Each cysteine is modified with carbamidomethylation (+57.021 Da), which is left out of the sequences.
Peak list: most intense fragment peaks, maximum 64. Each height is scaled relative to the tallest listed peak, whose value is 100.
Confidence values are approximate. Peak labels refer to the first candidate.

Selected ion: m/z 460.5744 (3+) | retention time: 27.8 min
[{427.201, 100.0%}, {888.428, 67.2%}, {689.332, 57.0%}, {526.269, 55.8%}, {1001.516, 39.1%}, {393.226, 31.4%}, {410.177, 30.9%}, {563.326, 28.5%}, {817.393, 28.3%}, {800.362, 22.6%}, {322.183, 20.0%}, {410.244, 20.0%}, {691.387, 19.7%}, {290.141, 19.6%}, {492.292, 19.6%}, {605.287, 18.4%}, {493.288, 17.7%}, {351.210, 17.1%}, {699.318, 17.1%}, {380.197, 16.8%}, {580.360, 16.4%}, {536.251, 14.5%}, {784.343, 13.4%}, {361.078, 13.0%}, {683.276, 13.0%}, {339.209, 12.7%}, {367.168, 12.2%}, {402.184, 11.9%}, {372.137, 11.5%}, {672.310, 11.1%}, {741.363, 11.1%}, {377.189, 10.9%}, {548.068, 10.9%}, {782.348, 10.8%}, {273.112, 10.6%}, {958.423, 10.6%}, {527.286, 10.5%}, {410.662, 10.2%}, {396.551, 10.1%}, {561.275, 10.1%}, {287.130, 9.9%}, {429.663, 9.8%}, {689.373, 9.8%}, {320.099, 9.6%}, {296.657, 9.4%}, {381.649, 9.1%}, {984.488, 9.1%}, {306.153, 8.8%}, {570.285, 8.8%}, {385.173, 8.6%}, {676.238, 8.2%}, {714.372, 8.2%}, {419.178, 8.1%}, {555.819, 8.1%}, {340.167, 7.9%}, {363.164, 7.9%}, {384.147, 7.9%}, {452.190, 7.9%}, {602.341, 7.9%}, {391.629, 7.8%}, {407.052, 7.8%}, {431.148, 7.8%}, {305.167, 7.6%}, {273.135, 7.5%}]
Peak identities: 290.141 -> y2 +DR; 427.201 -> y3 +H; 526.269 -> y4 +V; 689.332 -> y5 +Y; 817.393 -> y6 +Q; 888.428 -> y7 +A; 1001.516 -> y8 +L; 380.197 -> y9^3+ +H; 492.292 -> b5; 563.326 -> b6 +A; 691.387 -> b7 +Q; 410.177 -> y3-NH3; 672.310 -> y5-NH3; 800.362 -> y6-NH3; 984.488 -> y8-NH3; 561.275 -> y9-NH3^2+; 322.183 -> int IAH; 363.164 -> int AQY
Best hit: GIAHLAQYVHDR
Assignment confidence: 0.99
Mods: none
Molecular formula: C61H94N20O17
Theoretical neutral mass: 1378.7106 Da
Error: -6.7 ppm
Bonds covered: 8 of 11
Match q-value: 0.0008
Observed mass: 1378.701 Da
Order taken from the database: G1-A3, D11-R12

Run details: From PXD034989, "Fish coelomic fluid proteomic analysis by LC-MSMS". Digestion was done with trypsin. Run on timsTOF Pro.